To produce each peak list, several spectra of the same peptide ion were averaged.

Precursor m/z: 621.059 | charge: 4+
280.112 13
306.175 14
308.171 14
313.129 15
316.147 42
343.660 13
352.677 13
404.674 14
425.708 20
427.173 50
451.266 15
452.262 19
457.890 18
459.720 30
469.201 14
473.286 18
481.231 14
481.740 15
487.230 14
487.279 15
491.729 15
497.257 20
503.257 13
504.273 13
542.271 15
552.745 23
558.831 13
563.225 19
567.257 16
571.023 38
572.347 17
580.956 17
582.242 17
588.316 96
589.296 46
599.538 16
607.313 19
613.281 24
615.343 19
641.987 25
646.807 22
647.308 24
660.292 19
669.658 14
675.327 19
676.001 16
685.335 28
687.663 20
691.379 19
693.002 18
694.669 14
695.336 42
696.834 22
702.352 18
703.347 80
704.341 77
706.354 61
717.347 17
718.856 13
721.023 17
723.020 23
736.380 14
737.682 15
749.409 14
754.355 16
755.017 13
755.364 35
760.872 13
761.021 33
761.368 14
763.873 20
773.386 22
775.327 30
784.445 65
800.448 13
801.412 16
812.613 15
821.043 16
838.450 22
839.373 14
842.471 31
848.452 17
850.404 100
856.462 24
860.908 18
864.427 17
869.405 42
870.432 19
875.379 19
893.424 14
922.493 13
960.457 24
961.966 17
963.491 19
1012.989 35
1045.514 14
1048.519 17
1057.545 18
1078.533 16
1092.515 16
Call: SLDAATGKPNHPDVDLFN(deam)HYLR
Reliability: secure
PTMs: deamidation on N18; Molecular formula: C110H165N31O35; Share of listed intensity explained: 39%; Order not fixed by the main ion series: S1-L2, G7-K8, P9-N10, Y20-R22
Fragment assignments: 451.266 y3; 588.316 y4; 703.347 y5; 850.404 y6; 425.708 y6++; 963.491 y7; 1078.533 y8; 589.296 y9++; 646.807 y10++; 695.336 y11++; 763.873 y12++; 869.405 y14++; 961.966 y16++; 675.327 y17+++; 542.271 y19++++; 761.021 y20+++; 571.023 y20++++; 316.147 b3; 1092.515 b11; 702.352 b14++; 343.660 y5-NH3++; 755.364 y12-NH3++; 860.908 y14-NH3++; 427.173 int PDVD; 563.225 int FN(deam)HY; 660.292 int PNHPDV; 647.308 y10++ M+1; 761.368 y20+++ M+1

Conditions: The sample was prepared from Zea mays. Fragmentation mode: CID.